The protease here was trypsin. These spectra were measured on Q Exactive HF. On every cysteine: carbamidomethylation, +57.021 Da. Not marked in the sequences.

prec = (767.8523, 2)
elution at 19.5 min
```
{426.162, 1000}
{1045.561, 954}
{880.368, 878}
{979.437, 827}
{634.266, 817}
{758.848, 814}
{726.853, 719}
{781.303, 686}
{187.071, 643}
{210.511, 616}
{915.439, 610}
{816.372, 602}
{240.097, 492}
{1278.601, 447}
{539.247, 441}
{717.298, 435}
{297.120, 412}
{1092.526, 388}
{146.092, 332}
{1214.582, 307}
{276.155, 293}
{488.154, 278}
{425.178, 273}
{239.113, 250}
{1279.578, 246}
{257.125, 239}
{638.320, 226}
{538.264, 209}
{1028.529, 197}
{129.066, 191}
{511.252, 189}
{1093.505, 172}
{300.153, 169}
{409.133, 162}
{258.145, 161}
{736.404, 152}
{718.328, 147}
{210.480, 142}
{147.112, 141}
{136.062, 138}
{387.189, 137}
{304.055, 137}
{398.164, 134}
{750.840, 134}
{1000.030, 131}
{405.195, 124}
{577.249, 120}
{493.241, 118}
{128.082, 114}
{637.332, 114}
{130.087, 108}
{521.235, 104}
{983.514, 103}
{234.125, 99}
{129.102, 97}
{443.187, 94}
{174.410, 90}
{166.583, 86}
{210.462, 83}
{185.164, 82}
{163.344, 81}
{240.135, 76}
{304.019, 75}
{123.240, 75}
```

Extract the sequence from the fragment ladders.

From precursor m/z 767.8523 and charge 2+, the neutral mass comes to 1533.690 Da.

y ions read from the C-terminal end; the starting point is water plus a proton (19.018):
y1 147.112: +128.094 = K
y2 276.155: +129.043 = E
y3 405.195: +129.040 = E
y5 577.249: +172.054 = perhaps D + G (order unknown)
y6 634.266: +57.017 = G
y7 781.303: +147.037 = M(+15.99)
y8 880.368: +99.065 = V
y9 979.437: +99.069 = V
y10 1092.526: +113.089 = L/I
y? 1278.601: +186.075 = perhaps W, or A + D, or E + G (order unknown)
Between the last y ion and the whole peptide (MH+): 256.10 = an unresolved gap

b series, N-terminal residue first, counted from a proton (1.007):
b2 257.125: +256.118 = a mass that would fit Q + Q
b? 443.187: +186.062 = perhaps W, or A + D, or E + G (order unknown)

Combined: <256.118><186.062>LVVM(ox)G<172.054>EEK. These steps give only the mass of each gap. Leu and Ile weigh the same, so both are written L.

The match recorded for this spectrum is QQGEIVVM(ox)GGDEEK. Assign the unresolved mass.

The gap of 256.118 is QQ, calculated 256.117.
The gap of 186.062 is GE, calculated 186.064.
The gap of 172.054 is GD, calculated 172.048.
The whole peptide comes to 1533.698 Da, against 1533.690 measured.

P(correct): 90%
Fragment annotation:
m/z 147.112: y1
m/z 276.155: y2
m/z 405.195: y3
m/z 577.249: y5
m/z 634.266: y6
m/z 781.303: y7
m/z 880.368: y8
m/z 979.437: y9
m/z 1092.526: y10
m/z 1278.601: y12
m/z 257.125: b2
m/z 443.187: b4
m/z 129.102: y1-H2O
m/z 130.087: y1-NH3
m/z 258.145: y2-H2O
m/z 387.189: y3-H2O
m/z 816.372: y8-CH4SO
m/z 915.439: y9-CH4SO
m/z 1028.529: y10-CH4SO
m/z 1214.582: y12-CH4SO
m/z 239.113: b2-H2O
m/z 240.097: b2-NH3
m/z 297.120: b3-NH3
m/z 425.178: b4-H2O
m/z 426.162: b4-NH3
m/z 538.264: b5-H2O
m/z 539.247: b5-NH3
m/z 637.332: b6-H2O
m/z 638.320: b6-NH3
m/z 736.404: b7-H2O
m/z 758.848: parent-H2O(2+)
m/z 187.071: int(GE)
m/z 300.153: int(GEI)